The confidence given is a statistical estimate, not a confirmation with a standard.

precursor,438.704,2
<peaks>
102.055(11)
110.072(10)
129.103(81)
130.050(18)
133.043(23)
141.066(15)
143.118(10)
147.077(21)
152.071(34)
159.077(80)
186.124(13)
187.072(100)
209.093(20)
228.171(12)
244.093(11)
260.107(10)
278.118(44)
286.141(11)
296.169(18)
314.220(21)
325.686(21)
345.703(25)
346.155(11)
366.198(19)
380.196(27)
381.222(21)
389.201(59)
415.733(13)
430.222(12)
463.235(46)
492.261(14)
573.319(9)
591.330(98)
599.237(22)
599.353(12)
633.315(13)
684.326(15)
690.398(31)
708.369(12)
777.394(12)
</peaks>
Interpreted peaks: none made
Proposed sequence: not identified
Neutral mass: 875.393 Da

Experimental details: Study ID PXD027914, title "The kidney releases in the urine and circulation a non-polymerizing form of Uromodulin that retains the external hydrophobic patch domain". The sample under study is from Homo sapiens. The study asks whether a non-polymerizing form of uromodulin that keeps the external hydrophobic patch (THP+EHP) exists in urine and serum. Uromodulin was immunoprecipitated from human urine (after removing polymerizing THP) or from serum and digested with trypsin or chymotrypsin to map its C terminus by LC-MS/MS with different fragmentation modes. Enzymatic digestion was performed using chymotrypsin. The method of fragmentation was HCD.